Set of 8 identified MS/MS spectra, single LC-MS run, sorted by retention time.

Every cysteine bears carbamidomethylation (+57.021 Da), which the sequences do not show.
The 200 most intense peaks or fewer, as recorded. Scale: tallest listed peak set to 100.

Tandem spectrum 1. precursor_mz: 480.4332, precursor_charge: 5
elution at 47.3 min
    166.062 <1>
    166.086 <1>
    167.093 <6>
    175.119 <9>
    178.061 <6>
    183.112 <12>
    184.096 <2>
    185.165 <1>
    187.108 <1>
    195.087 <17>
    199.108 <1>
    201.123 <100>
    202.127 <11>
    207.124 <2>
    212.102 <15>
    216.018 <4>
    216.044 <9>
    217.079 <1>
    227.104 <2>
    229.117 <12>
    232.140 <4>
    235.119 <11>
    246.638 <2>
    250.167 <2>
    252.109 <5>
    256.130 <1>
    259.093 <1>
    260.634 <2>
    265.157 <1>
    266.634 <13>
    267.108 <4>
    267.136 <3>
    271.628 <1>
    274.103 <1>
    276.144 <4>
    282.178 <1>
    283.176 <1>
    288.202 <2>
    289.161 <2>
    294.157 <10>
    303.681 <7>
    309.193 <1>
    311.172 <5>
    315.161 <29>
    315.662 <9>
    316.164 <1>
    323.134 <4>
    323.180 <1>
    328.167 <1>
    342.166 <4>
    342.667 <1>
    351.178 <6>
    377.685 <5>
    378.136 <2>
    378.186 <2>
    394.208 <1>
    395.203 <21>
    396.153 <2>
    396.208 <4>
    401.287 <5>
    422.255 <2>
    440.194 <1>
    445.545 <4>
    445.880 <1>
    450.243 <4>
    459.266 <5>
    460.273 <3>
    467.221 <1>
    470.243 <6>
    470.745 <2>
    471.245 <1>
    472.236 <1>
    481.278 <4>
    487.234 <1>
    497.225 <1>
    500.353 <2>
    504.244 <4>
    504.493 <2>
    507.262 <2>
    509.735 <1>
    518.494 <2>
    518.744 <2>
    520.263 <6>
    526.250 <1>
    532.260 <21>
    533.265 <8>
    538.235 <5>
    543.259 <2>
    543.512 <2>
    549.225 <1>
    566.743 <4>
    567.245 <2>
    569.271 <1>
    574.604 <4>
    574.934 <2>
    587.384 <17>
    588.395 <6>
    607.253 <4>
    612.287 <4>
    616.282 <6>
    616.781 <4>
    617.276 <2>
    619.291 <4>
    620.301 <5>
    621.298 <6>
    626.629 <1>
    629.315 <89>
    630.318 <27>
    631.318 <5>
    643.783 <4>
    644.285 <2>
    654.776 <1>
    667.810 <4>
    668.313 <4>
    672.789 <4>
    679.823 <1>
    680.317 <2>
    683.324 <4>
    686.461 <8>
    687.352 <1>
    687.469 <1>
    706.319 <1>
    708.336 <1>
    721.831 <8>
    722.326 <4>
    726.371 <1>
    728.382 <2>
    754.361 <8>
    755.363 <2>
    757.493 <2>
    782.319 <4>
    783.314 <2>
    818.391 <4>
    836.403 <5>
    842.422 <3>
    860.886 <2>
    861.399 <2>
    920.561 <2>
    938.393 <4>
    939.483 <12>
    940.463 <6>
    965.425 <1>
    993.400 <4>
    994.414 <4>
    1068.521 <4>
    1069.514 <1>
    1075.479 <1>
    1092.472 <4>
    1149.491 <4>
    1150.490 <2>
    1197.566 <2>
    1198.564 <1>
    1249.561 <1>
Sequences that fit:
#1 DLVGHGVGPTMHEEPNVPHYGR | 99%
Fragment ions: internal GH-CO (167.093) | y1 (175.119) | internal GH (195.087) | internal PT (199.108) | a2 (201.123) | a2+i (202.127) | internal PH-CO (207.124) | internal PN (212.102) | internal EP (227.104) | b2 (229.117) | y2 (232.140) | internal PH (235.119) | internal GHG (252.109) | internal GPT (256.130) | internal EE (259.093) | y4^2 (266.634) | internal HE (267.108) | y4^2+i (267.136) | internal VGH (294.157) | internal PNV (311.172) | y5^2 (315.161) | y5^2+i (315.662) | y5^2+2i (316.164) | internal VGHG (351.178) | y3 (395.203) | internal HEE (396.153) | y3+i (396.208) | y11^3 (445.545) | y11^3+i (445.880) | y8^2 (470.243) | y8^2+i (470.745) | y8^2+2i (471.245) | y9-NH3^2 (526.250) | y4 (532.260) | y4+i (533.265) | y5-NH3 (612.287) | y5 (629.315) | y5+i (630.318) | y5+2i (631.318) | y11^2 (667.810) | y11^2+i (668.313) | y6 (728.382) | y7 (842.422) | y8 (939.483) | y9 (1068.521) | y10 (1197.566) | y10+i (1198.564)

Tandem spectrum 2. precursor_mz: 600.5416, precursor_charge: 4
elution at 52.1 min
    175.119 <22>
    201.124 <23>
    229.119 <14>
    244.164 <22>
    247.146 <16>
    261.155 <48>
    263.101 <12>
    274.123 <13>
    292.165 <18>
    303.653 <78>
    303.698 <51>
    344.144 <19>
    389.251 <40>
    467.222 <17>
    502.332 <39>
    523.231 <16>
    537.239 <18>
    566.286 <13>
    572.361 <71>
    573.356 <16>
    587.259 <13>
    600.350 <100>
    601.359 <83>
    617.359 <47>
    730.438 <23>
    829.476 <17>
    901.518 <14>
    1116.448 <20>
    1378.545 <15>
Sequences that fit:
#1 KYPNSSHYSVEDFDLDIKNK | 90%
Fragment ions: y2 (261.155) | b2 (292.165) | internal VED (344.144) | y3 (389.251) | y4 (502.332) | y5 (617.359) | y6 (730.438)

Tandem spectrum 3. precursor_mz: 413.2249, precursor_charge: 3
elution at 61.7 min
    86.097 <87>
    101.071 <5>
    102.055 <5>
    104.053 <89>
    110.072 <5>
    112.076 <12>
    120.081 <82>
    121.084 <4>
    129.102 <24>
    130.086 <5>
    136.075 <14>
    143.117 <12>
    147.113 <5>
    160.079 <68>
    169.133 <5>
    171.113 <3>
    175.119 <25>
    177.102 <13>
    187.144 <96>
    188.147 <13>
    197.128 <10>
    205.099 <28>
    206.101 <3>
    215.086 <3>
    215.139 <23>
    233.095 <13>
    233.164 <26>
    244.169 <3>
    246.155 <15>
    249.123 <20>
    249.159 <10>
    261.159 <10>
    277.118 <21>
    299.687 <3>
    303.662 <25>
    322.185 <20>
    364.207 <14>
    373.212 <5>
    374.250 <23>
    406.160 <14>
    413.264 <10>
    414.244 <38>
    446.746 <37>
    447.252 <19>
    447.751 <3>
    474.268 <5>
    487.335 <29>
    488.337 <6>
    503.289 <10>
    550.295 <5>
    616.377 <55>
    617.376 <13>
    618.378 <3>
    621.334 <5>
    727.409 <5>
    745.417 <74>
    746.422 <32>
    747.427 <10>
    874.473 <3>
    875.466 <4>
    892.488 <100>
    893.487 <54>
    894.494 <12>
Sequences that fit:
#1 MTIFEELKAR | 99%
Fragment ions: immonium L/I (86.097) | immonium E (102.055) | immonium M (104.053) | immonium F (120.081) | immonium F+i (121.084) | y1 (175.119) | internal TI-CO (187.144) | internal TI-CO+i (188.147) | internal TI-H2O (197.128) | a2 (205.099) | a2+i (206.101) | b2-H2O (215.086) | internal TI (215.139) | b2 (233.095) | internal IF-CO (233.164) | y4^2 (244.169) | y2 (246.155) | internal FE-CO (249.123) | internal IF (261.159) | internal FE (277.118) | y5-H2O^2 (299.687) | y6-H2O^2 (364.207) | y6^2 (373.212) | y3 (374.250) | internal FEE (406.160) | y7^2 (446.746) | y4 (487.335) | y4+i (488.337) | y8^2 (503.289) | y5 (616.377) | y5+i (617.376) | y5+2i (618.378) | y6-H2O (727.409) | y6 (745.417) | y6+i (746.422) | y6+2i (747.427) | y7-H2O (874.473) | y7-NH3 (875.466) | y7 (892.488) | y7+i (893.487) | y7+2i (894.494)

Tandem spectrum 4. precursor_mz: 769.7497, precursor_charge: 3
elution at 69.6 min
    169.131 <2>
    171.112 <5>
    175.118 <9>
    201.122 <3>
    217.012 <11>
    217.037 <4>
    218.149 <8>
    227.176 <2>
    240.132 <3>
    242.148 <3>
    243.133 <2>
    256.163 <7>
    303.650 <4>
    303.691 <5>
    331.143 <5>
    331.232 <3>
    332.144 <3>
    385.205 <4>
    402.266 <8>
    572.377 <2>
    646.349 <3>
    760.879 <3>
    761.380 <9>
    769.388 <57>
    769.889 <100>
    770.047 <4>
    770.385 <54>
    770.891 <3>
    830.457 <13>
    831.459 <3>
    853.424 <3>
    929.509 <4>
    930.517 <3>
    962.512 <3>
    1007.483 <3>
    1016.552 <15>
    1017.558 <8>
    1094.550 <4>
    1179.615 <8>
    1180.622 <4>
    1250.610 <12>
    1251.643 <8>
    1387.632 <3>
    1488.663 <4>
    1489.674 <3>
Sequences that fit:
#1 AALEKIDSTKAYSVEEAVALAK | 90%
Fragment ions: internal AV (171.112) | y2-NH3 (201.122) | y2 (218.149) | internal AVA (242.148) | internal LE (243.133) | b3 (256.163) | y3 (331.232) | b4 (385.205) | y4 (402.266) | y6 (572.377) | b12^2 (646.349) | y8 (830.457) | y8+i (831.459) | b9 (929.509) | b9+i (930.517) | y10 (1016.552) | y10+i (1017.558) | y11 (1179.615) | y11+i (1180.622)

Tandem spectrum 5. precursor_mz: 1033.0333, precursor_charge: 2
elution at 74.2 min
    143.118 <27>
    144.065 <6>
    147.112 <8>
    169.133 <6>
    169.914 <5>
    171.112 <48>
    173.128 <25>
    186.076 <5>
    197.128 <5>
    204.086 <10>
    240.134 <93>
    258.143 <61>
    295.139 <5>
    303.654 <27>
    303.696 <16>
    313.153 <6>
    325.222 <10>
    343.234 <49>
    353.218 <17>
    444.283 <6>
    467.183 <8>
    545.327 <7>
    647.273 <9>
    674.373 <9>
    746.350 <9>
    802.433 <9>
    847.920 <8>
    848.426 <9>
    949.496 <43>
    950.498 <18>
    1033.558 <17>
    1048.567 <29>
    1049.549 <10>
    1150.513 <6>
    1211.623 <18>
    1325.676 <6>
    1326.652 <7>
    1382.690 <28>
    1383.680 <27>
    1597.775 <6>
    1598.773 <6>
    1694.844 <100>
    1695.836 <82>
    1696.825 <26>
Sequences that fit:
#1 AVSIPSQGNYVFQETTPVK | 99%
Fragment ions: a2 (143.118) | y1 (147.112) | internal PV-CO (169.133) | b2 (171.112) | internal PV (197.128) | b3-H2O (240.134) | b3 (258.143) | internal PSQ-H2O (295.139) | internal PSQ (313.153) | y3-H2O (325.222) | y3 (343.234) | b4-H2O (353.218) | y4 (444.283) | y5 (545.327) | internal PSQGNY (647.273) | y6 (674.373) | y7 (802.433) | y15^2 (847.920) | y15^2+i (848.426) | y8 (949.496) | y8+i (950.498) | y9 (1048.567) | y10 (1211.623) | y11 (1325.676) | y12 (1382.690) | y14 (1597.775) | y14+i (1598.773) | y15 (1694.844) | y15+i (1695.836) | y15+2i (1696.825)

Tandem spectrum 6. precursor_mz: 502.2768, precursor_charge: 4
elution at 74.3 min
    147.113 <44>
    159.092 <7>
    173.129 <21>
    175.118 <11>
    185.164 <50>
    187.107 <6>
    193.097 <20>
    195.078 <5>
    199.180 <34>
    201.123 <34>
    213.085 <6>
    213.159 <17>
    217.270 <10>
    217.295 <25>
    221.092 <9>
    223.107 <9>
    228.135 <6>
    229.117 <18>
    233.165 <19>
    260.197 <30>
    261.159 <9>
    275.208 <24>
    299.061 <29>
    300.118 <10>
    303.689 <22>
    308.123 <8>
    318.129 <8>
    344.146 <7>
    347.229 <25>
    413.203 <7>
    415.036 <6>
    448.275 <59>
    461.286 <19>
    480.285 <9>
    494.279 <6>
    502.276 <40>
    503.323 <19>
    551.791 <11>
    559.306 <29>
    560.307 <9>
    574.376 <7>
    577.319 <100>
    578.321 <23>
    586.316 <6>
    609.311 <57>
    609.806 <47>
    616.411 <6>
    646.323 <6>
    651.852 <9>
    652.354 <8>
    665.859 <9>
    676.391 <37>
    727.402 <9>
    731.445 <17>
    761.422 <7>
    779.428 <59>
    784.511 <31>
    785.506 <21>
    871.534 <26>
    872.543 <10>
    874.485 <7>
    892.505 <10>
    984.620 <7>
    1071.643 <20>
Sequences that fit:
#1 AGVKDKQFLDDIVETSLK | 99%
Fragment ions: y1 (147.113) | b3 (228.135) | y2 (260.197) | internal ETS-H2O (300.118) | internal ETS (318.129) | internal LDD (344.146) | y3 (347.229) | y4 (448.275) | b9^2 (494.279) | p^4 (502.276) | b10^2 (551.791) | y5-H2O (559.306) | y5-H2O+i (560.307) | y5 (577.319) | y5+i (578.321) | b11^2 (609.311) | b12^2 (665.859) | y6 (676.391) | b7 (727.402) | b8 (874.485)

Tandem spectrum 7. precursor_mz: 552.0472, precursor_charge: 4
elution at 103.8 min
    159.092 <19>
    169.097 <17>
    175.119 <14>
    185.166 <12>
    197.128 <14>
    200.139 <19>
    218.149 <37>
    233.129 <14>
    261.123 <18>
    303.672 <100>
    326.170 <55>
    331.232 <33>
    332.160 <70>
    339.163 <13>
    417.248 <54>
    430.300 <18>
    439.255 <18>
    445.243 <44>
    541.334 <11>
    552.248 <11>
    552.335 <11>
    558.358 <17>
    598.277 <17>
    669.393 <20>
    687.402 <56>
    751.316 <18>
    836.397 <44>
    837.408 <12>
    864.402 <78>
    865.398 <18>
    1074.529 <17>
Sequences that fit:
#1 APYIPGWDTHGLPIEQVLAK | 90%
Fragment ions: immonium W (159.092) | b2 (169.097) | y2-H2O (200.139) | y2 (218.149) | internal PY-CO (233.129) | internal PY (261.123) | y3 (331.232) | b3 (332.160) | a4 (417.248) | y4 (430.300) | b4 (445.243) | y5-NH3 (541.334) | y5 (558.358) | b11^2 (598.277) | y6-H2O (669.393) | y6 (687.402)

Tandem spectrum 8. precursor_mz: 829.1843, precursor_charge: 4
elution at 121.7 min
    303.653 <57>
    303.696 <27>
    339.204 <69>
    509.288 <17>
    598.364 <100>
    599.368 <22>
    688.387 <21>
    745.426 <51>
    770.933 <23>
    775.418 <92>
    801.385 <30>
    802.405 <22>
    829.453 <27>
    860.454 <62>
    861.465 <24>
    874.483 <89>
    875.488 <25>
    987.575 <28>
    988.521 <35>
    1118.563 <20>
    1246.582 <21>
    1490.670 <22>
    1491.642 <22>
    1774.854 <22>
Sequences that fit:
#1 RITQVFDQEEEDVLAPLQSQLVSDDVLVK | 90%
Fragment ions: internal PLQ (339.204) | b5 (598.364) | b5+i (599.368) | y6 (688.387) | b6 (745.426) | y14^2 (770.933) | y7 (775.418) | b7 (860.454) | b7+i (861.465) | y8 (874.483) | y8+i (875.488) | y9 (987.575) | b8 (988.521) | b10 (1246.582) | b12 (1490.670)

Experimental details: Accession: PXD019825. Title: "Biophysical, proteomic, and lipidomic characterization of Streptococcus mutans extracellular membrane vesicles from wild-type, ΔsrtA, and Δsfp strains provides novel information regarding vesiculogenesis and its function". Sample species: Streptococcus mutans serotype C. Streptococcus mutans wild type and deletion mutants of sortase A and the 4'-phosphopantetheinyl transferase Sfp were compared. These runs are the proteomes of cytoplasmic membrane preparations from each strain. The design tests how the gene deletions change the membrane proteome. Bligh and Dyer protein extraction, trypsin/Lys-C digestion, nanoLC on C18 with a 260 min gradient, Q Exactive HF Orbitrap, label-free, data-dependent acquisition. Sample conditions: material: cytoplasmic membrane; medium: Terleckyj defined medium; genotype: wild type. The protease used was trypsin. MS instrument: Q Exactive HF.